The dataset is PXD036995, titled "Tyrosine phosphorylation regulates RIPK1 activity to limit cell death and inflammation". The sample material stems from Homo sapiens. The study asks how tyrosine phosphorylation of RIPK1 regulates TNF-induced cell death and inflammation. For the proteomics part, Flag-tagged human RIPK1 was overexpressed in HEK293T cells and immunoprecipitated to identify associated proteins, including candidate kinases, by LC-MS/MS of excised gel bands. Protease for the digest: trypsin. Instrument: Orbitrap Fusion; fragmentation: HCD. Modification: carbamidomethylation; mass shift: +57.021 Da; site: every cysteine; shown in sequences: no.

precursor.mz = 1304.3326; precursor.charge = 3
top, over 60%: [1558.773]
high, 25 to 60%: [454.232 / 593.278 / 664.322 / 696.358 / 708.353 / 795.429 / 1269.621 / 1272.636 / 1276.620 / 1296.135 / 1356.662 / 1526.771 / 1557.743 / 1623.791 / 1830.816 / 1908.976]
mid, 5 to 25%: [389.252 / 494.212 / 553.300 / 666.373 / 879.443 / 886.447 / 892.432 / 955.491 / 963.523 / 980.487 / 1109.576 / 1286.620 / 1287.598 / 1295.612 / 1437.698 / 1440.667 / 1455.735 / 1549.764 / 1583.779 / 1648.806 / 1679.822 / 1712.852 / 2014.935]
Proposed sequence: VAGPEVLEPM(ox)QLNFFLSNPVEQVSCGDNHVVVLTR (highly likely)
Chemical formula: C172H272N46O54S2; Calculated monoisotopic mass: 3909.9393 Da; Bonds covered: 11 of 34; Precursor neutral mass: 3909.976 Da
Interpreted peaks:
| m/z | ion |
|---|---|
| 389.252 | y3 |
| 454.232 | b5 |
| 553.300 | b6 |
| 666.373 | b7 |
| 795.429 | b8 |
| 1269.621 | y11 |
| 1356.662 | y12 |
| 1455.735 | y13 |
| 1526.771 | y27-CH4SO++ |
| 1549.764 | y27-H2O++ |
| 1558.773 | y27++ |
| 1583.779 | y14 |
| 1679.822 | y29++ |
| 1712.852 | y15 |
| 1908.976 | y17 |